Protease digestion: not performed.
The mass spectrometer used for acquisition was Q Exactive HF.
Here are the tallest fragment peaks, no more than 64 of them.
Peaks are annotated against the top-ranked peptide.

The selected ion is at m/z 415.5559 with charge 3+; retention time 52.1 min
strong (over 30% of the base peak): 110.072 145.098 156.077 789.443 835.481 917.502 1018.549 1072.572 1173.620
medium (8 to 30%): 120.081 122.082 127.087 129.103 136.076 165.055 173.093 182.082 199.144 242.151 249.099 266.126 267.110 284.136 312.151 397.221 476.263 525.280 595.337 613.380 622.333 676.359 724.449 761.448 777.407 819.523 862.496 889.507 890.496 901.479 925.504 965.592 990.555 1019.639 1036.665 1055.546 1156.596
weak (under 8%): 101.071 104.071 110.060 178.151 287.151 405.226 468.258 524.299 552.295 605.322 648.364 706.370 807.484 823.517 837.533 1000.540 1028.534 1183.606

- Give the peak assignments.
  y1 +H 156.077, y2 +Q 284.136, y3 +L 397.221, y4 +A 468.258, y5 +G 525.280, y6 +P 622.333, y8 +RF 925.504, y9 +F 1072.572, y10 +T 1173.620, b2 +AT 173.093, b4 +FR 476.263, b7 +FPG 777.407, y2-H2O 266.126, y2-NH3 267.110, y9-NH3 1055.546, y10-NH3 1156.596, b5-H2O 605.322, a2 145.098, int. LQ 242.151, int. TFR 405.226, int. TFRF 552.295, imm. Q 101.071, imm. H 110.072, imm. F 120.081

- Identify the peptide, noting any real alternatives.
  1. ATFRFPGALQH, 0.99

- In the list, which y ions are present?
  y1, y2, y3, y4, y5, y6, y8, y9 and y10.

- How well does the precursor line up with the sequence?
  Theoretical m/z 415.5560; mass error -0.3 ppm.